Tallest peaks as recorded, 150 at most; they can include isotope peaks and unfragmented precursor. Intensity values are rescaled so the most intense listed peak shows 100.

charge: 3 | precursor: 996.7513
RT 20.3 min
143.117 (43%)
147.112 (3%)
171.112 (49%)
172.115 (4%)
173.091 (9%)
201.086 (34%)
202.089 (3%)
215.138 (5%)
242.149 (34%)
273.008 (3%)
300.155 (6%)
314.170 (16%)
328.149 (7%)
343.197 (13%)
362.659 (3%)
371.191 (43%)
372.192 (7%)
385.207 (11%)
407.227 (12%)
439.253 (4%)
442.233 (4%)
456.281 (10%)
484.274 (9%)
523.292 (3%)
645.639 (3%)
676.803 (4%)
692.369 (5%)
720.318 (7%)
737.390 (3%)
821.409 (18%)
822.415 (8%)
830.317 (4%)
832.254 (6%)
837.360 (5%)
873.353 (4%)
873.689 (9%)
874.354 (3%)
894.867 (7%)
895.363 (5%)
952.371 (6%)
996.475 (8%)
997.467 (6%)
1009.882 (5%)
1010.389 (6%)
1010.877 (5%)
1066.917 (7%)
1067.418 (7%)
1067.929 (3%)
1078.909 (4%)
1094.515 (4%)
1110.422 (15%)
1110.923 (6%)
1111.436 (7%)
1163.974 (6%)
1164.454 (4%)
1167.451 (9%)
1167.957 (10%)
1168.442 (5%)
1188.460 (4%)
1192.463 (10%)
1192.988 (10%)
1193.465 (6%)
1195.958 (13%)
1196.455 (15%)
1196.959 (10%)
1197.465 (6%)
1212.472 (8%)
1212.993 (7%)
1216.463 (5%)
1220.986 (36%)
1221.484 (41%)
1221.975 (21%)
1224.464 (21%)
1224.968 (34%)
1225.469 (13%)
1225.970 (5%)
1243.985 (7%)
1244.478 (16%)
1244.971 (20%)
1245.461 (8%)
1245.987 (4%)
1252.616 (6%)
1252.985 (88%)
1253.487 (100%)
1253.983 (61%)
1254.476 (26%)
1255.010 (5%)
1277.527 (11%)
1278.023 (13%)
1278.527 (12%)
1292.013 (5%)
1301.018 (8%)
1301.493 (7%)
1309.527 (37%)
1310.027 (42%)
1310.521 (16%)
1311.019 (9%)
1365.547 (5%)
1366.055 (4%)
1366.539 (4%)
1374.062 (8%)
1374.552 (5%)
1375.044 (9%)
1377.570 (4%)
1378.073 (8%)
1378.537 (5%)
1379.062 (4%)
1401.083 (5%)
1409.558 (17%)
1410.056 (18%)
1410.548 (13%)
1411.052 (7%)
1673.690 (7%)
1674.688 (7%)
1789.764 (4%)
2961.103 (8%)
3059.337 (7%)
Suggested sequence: AVAELGGGNSNDDDSM[Oxidation]SGSNSADEREPYK (99%)
Chemical formula: C117H182N36O54S | Calculated monoisotopic mass: 2987.2323 Da | Error: -0.1 ppm | Bond coverage: 20 of 28 | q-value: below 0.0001 | Taxon: Caenorhabditis elegans | Order taken from the database: A1-V2, S15-M16, G18-N20, S21-D23, R25-E26, P27-Y28
Fragment annotation:
ion	m/z
a2	143.117
y1	147.112
b2	171.112
b2 13C	172.115
int(AE-CO)	173.091
int(AE)	201.086
int(AE) 13C	202.089
b3	242.149
int(VAE)	300.155
int(AEL)	314.170
a4	343.197
b4	371.191
b4 13C	372.192
y3	407.227
a5	456.281
b5	484.274
b6-H2O	523.292
y12++	676.803
y5	692.369
y13++	720.318
y6	821.409
y6 13C	822.415
y15++	837.360
y16++	894.867
y16++ 13C	895.363
y17++	952.371
y18++	1009.882
y18++ 13C	1010.389
y19++	1066.917
y19++ 13C	1067.418
y19++ 13C2	1067.929
y9	1094.515
y20++	1110.422
y20++ 13C	1110.923
y21++	1167.451
y21++ 13C	1167.957
y22++	1195.958
y22++ 13C	1196.455
y22++ 13C2	1196.959
y22++ 13C3	1197.465
y24-CH4SO++	1220.986
y24-CH4SO++ 13C	1221.484
y23++	1224.464
y23++ 13C	1224.968
y23++ 13C2	1225.469
y23++ 13C3	1225.970
y24-H2O++	1243.985
y24-NH3++	1244.478
y24-NH3++ 13C	1244.971
y24++	1252.985
y24++ 13C	1253.487
y24++ 13C2	1253.983
y24++ 13C3	1254.476
y25-CH4SO++	1277.527
y25-CH4SO++ 13C	1278.023
y25-CH4SO++ 13C2	1278.527
y25-NH3++	1301.018
y25++	1309.527
y25++ 13C	1310.027
y25++ 13C2	1310.521
y25++ 13C3	1311.019
y26-NH3++	1365.547
y26-NH3++ 13C	1366.055
y26++	1374.062
y26++ 13C	1374.552
y26++ 13C2	1375.044
y27-CH4SO++	1377.570
y27-CH4SO++ 13C	1378.073
y27++	1409.558
y27++ 13C	1410.056
y27++ 13C2	1410.548
y27++ 13C3	1411.052
y15	1673.690
y15 13C	1674.688

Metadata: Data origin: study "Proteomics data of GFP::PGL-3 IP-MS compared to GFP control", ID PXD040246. The origin of the sample is Caenorhabditis elegans. Sample conditions: material: embryos; treatment: heat stress (26 °C); extract: GFP-Trap immunoprecipitation. Cleaved with trypsin. The peptide ions were fragmented by HCD; the mass spectrometer was Orbitrap Exploris 480.